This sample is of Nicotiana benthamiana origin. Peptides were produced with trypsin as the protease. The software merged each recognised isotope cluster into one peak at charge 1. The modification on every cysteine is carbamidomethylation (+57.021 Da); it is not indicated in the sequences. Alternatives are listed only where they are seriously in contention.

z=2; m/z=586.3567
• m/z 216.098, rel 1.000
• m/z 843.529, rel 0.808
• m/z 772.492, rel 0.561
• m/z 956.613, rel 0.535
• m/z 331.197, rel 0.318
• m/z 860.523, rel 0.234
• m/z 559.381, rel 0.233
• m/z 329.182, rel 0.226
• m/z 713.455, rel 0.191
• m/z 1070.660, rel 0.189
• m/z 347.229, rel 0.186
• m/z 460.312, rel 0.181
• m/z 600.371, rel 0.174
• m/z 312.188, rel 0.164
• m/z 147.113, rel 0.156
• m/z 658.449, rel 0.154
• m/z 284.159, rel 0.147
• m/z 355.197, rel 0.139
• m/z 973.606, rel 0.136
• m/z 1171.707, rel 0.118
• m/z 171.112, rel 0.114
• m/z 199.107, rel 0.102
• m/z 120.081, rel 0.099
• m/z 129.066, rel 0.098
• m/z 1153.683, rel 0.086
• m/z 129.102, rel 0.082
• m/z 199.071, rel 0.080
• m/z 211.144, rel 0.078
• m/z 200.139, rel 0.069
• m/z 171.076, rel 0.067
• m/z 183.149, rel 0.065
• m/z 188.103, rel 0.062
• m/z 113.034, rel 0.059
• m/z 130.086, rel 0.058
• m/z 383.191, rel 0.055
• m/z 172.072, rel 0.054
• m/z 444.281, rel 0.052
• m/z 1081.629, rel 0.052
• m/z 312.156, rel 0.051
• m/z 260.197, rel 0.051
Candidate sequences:
* TNLANVVLSLK: 99%
Mods: none
Molecular formula: C52H94N14O16
Calculated mass: 1170.6972 Da
Matched intensity: 66%
Cleavages seen: 10 of 10
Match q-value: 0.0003
Measured neutral mass: 1170.699 Da
Stretches of unproven order: none
Fragment assignments: y1-H2O (129.102) | y1-NH3 (130.086) | y1 (147.113) | a2 (188.103) | b2-NH3 (199.071) | b2 (216.098) | y2 (260.197) | b3-NH3 (312.156) | b3 (329.182) | y3 (347.229) | b4-NH3 (383.191) | y4 (460.312) | y5 (559.381) | y6 (658.449) | y7 (772.492) | y8 (843.529) | y9 (956.613) | y10 (1070.660) | prec (1171.707)